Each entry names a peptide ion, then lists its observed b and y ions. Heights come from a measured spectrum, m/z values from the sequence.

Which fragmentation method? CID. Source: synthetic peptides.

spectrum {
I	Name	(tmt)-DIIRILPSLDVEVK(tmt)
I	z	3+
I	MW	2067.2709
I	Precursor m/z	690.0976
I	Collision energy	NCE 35
345.197 | 0.11 = b1
364.237 | 0.11 = b4(2+)
376.276 | 0.29 = y1
420.779 | 0.06 = b5(2+)
458.281 | 0.07 = b2
475.344 | 0.45 = y2
477.321 | 0.18 = b6(2+)
525.847 | 0.04 = b7(2+)
558.329 | 0.02 = y8(2+)
569.363 | 0.08 = b8(2+)
571.365 | 0.10 = b3
604.387 | 0.29 = y3
614.871 | 0.04 = y9(2+)
625.905 | 0.16 = b9(2+)
671.413 | 0.15 = y10(2+)
683.419 | 1.00 = b10(2+)
703.455 | 0.61 = y4
727.466 | 0.01 = b4
732.953 | 0.22 = b11(2+)
797.474 | 0.68 = b12(2+)
806.006 | 0.04 = y12(2+)
818.482 | 0.16 = y5
847.008 | 0.09 = b13(2+)
862.548 | 0.19 = y13(2+)
931.566 | 0.05 = y6
953.635 | 0.06 = b6
1018.598 | 0.04 = y7
1115.651 | 0.20 = y8
1137.719 | 0.04 = b8
1228.735 | 0.07 = y9
1341.819 | 0.01 = y10
1365.830 | 0.03 = b10
1593.941 | 0.03 = b12
}

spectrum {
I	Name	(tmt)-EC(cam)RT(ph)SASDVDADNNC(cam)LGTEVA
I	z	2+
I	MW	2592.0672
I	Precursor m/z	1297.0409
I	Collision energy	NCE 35
476.235 | 0.01 = y5
519.243 | 0.03 = b2
589.319 | 0.07 = y6
675.345 | 0.08 = b3
715.795 | 0.05 = b10(2+)
749.350 | 0.05 = y7
751.313 | 0.03 = b11(2+)
808.827 | 0.10 = b12(2+)
856.359 | 0.08 = b4
863.393 | 0.09 = y8
865.848 | 0.05 = b13(2+)
922.870 | 0.02 = b14(2+)
943.391 | 0.09 = b5
977.436 | 0.14 = y9
1002.885 | 0.12 = b15(2+)
1014.428 | 0.20 = b6
1037.923 | 0.06 = y19(2+)
1059.427 | 0.24 = b16(2+)
1087.938 | 0.13 = b17(2+)
1092.463 | 0.08 = y10
1101.460 | 0.13 = b7
1117.938 | 0.03 = y20(2+)
1138.462 | 0.03 = b18(2+)
1163.500 | 0.37 = y11
1202.983 | 1.00 = b19(2+)
1216.487 | 0.78 = b8
1252.517 | 0.92 = b20(2+)
1278.527 | 0.47 = y12
1315.555 | 0.19 = b9
1377.595 | 0.10 = y13
1430.582 | 0.86 = b10
1492.622 | 0.02 = y14
1501.619 | 0.14 = b11
1579.654 | 0.03 = y15
1616.646 | 0.63 = b12
1650.691 | 0.04 = y16
1730.689 | 0.06 = b13
1737.723 | 0.08 = y17
1844.732 | 0.08 = b14
}

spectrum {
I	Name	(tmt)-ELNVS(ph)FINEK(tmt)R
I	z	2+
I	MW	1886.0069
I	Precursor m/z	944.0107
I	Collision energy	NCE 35
359.213 | 0.11 = b1
472.297 | 0.22 = b2
532.377 | 0.50 = y2
586.340 | 0.28 = b3
601.810 | 0.11 = y7(2+)
661.419 | 0.06 = y3
685.408 | 0.39 = b4
708.366 | 0.11 = y9(2+)
764.908 | 0.06 = y10(2+)
775.462 | 0.22 = y4
852.407 | 0.06 = b5
856.955 | 0.61 = b10(2+)
888.546 | 1.00 = y5
1035.615 | 0.61 = y6
1112.559 | 0.11 = b7
1202.613 | 0.22 = y7
1226.602 | 0.11 = b8
1301.682 | 0.06 = y8
1355.645 | 0.11 = b9
1528.809 | 0.06 = y10
1712.902 | 0.06 = b10
}

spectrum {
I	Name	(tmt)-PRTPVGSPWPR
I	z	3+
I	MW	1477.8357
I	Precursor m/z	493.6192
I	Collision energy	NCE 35
175.119 | 0.13 = y1
242.166 | 0.17 = b2(2+)
272.172 | 0.17 = y2
278.156 | 0.41 = y4(2+)
292.690 | 0.13 = b3(2+)
321.672 | 0.04 = y5(2+)
327.223 | 0.04 = b1
341.216 | 0.06 = b4(2+)
390.750 | 0.15 = b5(2+)
399.716 | 0.04 = y7(2+)
419.261 | 0.11 = b6(2+)
448.243 | 0.06 = y8(2+)
458.251 | 0.19 = y3
462.777 | 0.30 = b7(2+)
483.324 | 0.26 = b2
511.303 | 0.19 = b8(2+)
555.304 | 0.61 = y4
576.817 | 0.06 = y10(2+)
584.372 | 0.06 = b3
604.343 | 1.00 = b9(2+)
642.336 | 0.09 = y5
652.869 | 0.30 = b10(2+)
681.424 | 0.07 = b4
699.357 | 0.59 = y6
780.493 | 0.04 = b5
798.426 | 0.06 = y7
837.514 | 0.04 = b6
895.478 | 0.26 = y8
924.546 | 0.06 = b7
996.526 | 0.06 = y9
}

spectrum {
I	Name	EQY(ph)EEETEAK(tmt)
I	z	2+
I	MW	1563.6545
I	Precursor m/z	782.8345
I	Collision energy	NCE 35
376.276 | 0.57 = y1
447.313 | 1.00 = y2
501.138 | 0.02 = b3
532.769 | 0.03 = y7(2+)
576.355 | 0.50 = y3
630.181 | 0.04 = b4
654.284 | 0.05 = y8(2+)
677.403 | 0.69 = y4
718.313 | 0.06 = y9(2+)
759.223 | 0.10 = b5
806.446 | 0.31 = y5
888.266 | 0.07 = b6
935.488 | 0.27 = y6
989.314 | 0.05 = b7
1064.531 | 0.12 = y7
1118.356 | 0.10 = b8
1189.393 | 0.13 = b9
1307.561 | 0.07 = y8
}

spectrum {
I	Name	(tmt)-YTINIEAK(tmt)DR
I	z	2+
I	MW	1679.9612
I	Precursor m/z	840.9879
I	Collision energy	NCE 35
393.234 | 0.22 = b1
494.281 | 0.22 = b2
594.351 | 0.02 = y8(2+)
607.365 | 0.17 = b3
644.875 | 0.05 = y9(2+)
647.404 | 0.05 = y3
696.419 | 0.08 = b8(2+)
718.441 | 0.73 = y4
721.408 | 0.32 = b4
753.932 | 0.71 = b9(2+)
834.492 | 0.08 = b5
847.484 | 0.16 = y5
960.568 | 0.14 = y6
963.535 | 0.47 = b6
1034.572 | 0.08 = b7
1074.610 | 0.33 = y7
1187.695 | 0.22 = y8
1288.742 | 0.36 = y9
1391.830 | 0.08 = b8
1506.857 | 1.00 = b9
}

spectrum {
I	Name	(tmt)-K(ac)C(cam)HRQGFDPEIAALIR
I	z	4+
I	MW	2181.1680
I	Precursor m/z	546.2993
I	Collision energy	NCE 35
175.119 | 0.04 = y1
272.184 | 0.03 = y5(2+)
288.203 | 0.07 = y2
328.726 | 0.10 = y6(2+)
400.276 | 0.02 = b1
401.287 | 0.15 = y3
434.219 | 0.54 = b8(3+)
441.774 | 0.11 = y8(2+)
466.570 | 0.03 = b9(3+)
472.324 | 0.34 = y4
499.287 | 0.02 = y9(2+)
509.584 | 0.88 = b10(3+)
519.777 | 0.04 = b6(2+)
543.361 | 0.09 = y5
570.958 | 0.76 = b12(3+)
572.822 | 0.04 = y10(2+)
593.311 | 0.03 = b7(2+)
594.637 | 0.30 = b13(3+)
632.331 | 0.06 = b14(3+)
650.825 | 0.49 = b8(2+)
656.445 | 0.11 = y6
697.365 | 0.02 = b3
699.351 | 0.02 = b9(2+)
763.872 | 1.00 = b10(2+)
820.414 | 0.15 = b11(2+)
855.933 | 0.02 = b12(2+)
882.541 | 0.04 = y8
891.957 | 0.05 = y15(2+)
}

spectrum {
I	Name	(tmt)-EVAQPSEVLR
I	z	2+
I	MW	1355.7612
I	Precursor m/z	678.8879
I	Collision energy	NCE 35
288.203 | 0.02 = y2
359.213 | 0.68 = b1
387.271 | 0.14 = y3
414.732 | 0.05 = y7(2+)
458.281 | 0.22 = b2
499.785 | 0.01 = y9(2+)
516.314 | 0.05 = y4
529.318 | 0.23 = b3
603.346 | 0.05 = y5
657.377 | 1.00 = b4
700.399 | 0.62 = y6
828.457 | 0.07 = y7
841.462 | 0.03 = b6
899.495 | 0.25 = y8
970.504 | 0.30 = b7
998.563 | 0.26 = y9
1069.573 | 0.11 = b8
1182.657 | 0.26 = b9
}